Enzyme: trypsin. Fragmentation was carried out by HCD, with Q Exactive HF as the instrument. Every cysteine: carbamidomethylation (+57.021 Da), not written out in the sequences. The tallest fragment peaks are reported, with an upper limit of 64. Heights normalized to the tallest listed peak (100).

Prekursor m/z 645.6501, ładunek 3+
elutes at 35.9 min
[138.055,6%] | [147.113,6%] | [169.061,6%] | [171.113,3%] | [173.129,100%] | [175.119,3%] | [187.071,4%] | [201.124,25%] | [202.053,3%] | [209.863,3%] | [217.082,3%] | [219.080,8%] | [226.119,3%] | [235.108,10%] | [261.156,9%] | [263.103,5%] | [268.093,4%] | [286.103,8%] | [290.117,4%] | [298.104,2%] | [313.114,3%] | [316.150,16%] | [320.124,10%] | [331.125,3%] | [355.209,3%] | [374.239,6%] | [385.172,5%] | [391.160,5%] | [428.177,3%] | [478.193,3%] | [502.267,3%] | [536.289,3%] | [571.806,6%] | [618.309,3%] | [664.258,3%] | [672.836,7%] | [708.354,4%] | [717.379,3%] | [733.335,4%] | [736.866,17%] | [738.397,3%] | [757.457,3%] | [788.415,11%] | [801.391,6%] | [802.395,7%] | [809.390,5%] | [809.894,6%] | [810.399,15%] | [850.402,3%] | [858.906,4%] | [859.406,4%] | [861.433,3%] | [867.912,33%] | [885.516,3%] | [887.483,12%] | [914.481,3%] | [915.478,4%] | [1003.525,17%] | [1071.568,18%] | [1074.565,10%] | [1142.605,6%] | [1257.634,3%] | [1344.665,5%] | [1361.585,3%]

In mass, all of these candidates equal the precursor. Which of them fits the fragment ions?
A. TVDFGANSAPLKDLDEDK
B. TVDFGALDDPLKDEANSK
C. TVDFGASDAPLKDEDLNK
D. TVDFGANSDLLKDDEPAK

C: TVDFGASDAPLKDEDLNK.

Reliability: 0.99
Fragment matches:
| m/z | ion |
|---|---|
| 147.11 | y1+ |
| 173.13 | a2+ |
| 187.07 | int(DA) |
| 201.12 | b2+ |
| 235.11 | int(DF-CO) |
| 261.16 | y2+ |
| 263.10 | int(DF) |
| 316.15 | b3+ |
| 320.12 | int(DFG) |
| 331.13 | int(GASD) |
| 374.24 | y3+ |
| 391.16 | int(DFGA) |
| 536.29 | y9++ |
| 571.81 | y10++ |
| 618.31 | y5+ |
| 672.84 | y12++ |
| 708.35 | y13++ |
| 733.34 | y6+ |
| 736.87 | y14++ |
| 801.39 | y15-H2O++ |
| 810.40 | y15++ |
| 858.91 | y16-H2O++ |
| 859.41 | y16-NH3++ |
| 861.43 | y7+ |
| 867.91 | y16++ |
| 1071.57 | y9+ |
| 1142.61 | y10+ |
| 1257.63 | y11+ |
| 1344.67 | y12+ |